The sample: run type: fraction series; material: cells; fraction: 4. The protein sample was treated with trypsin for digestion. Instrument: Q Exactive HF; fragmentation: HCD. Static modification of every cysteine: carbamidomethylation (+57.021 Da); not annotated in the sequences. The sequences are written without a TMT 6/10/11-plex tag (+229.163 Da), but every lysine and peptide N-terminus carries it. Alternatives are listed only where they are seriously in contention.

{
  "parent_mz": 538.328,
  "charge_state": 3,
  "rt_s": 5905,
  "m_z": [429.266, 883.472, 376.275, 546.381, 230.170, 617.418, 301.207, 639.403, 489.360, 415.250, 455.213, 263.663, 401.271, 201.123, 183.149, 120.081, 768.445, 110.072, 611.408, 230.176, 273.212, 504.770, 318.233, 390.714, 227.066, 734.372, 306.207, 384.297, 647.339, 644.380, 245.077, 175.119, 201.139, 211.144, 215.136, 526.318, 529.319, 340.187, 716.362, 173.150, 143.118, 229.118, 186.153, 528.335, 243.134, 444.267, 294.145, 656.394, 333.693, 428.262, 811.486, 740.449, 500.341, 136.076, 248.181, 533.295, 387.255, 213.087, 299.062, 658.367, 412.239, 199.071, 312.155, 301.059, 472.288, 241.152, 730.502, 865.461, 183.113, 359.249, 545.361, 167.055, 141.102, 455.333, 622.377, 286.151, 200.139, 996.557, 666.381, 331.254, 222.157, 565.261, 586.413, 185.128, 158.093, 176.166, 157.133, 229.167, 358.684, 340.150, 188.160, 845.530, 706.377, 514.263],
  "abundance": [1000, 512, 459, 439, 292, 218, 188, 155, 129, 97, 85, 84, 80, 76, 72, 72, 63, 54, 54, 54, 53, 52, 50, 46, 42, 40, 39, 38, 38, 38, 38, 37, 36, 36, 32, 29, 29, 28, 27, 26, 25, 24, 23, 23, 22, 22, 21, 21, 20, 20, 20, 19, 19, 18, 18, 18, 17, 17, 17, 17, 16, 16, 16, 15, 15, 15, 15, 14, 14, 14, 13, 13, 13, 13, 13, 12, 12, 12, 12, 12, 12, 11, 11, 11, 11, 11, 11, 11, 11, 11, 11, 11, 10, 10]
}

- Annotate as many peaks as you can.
  y1 = 376.275; y2 = 489.360; y3 = 546.381; y4 = 617.418; y5 = 730.502; y6 = 845.530; b1 = 301.207; b2 = 429.266; b3 = 526.318; b4 = 639.403; b5 = 768.445; b6 = 883.472; b7 = 996.557; y1-NH3 = 359.249; b2-NH3 = 412.239; b4-NH3 = 622.377; b6-H2O = 865.461; a1 = 273.212; a2 = 401.271; a4 = 611.408; a5 = 740.449; int LA-CO = 157.133; int PL-CO = 183.149; int LA = 185.128; int DL-CO = 201.123; int PL = 211.144; int ED-H2O = 227.066; int DL = 229.118; int LE = 243.134; int ED = 245.077; int PLE = 340.187; int PLED = 455.213; cleaved tag = 230.170

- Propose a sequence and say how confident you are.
  AQPLEDLAGLK (prob. 99%)

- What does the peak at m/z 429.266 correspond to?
  That's b2 at m/z 429.266, in other words the first 2 residues (AQ), charge 1+.

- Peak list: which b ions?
  b1, b2, b3, b4, b5, b6 and b7.